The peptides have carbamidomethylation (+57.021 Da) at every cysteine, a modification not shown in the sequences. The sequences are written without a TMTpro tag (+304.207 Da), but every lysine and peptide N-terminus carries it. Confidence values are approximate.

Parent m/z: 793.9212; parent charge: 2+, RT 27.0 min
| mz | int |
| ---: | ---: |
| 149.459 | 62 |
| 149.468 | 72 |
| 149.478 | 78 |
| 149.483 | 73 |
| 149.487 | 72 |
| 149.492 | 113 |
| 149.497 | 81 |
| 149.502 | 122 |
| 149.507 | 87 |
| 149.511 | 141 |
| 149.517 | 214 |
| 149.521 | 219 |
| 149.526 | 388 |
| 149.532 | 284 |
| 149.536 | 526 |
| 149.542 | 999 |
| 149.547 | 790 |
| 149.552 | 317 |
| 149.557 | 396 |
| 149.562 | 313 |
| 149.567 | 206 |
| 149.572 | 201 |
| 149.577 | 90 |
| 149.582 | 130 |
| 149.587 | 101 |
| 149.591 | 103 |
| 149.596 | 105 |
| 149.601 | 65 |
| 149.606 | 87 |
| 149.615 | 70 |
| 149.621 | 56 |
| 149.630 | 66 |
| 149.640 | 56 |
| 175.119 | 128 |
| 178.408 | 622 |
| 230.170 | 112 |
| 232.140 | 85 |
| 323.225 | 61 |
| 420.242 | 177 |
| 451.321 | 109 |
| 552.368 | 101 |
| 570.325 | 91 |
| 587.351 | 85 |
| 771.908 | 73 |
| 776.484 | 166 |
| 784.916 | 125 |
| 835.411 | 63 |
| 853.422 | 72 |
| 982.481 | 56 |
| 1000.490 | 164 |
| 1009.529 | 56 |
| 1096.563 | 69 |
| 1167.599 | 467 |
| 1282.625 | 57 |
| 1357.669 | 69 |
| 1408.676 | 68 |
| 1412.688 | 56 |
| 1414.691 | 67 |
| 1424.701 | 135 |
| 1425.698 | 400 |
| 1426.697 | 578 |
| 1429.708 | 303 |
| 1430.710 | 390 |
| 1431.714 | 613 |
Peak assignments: 175.119: y1 +R | 587.351: y5 | 1009.529: y9 | 1096.563: y10 +S | 1167.599: y11 +A | 420.242: b1 +D | 853.422: b6 | 1000.490: b7 +F | 570.325: y5-NH3 | 835.411: b6-H2O | 982.481: b7-H2O | 784.916: precursor-H2O++
Interpretation: DASSSTFPTLTR
ID confidence: probable, 90%
Close rivals: none in contention
PTMs: only the fixed ones; Molecular formula: C62[13C]7H112N16[15N]2O24; Theoretical neutral mass: 1585.8272 Da; Precursor mass error: +0.4 ppm; Protein's organism: Homo sapiens; Order taken from the database: S4-T6, P8-T11

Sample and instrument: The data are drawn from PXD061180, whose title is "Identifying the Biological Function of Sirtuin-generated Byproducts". Sample: Homo sapiens. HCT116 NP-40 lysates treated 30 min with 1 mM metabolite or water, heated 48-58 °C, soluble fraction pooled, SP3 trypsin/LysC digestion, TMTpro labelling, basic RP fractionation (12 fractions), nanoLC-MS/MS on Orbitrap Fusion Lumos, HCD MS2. Experimental condition: strain: HCT116; material: cell lysate; extract: soluble fraction after 48-58 °C heat gradient; multiplexed treatments: water control, O-acetyl-ADP-ribose, ADP-ribose, nicotinamide, NAD, AMP (1 mM each). The protein sample was treated with trypsin for digestion. Spectra were acquired by HCD fragmentation; the instrument was Orbitrap Fusion Lumos.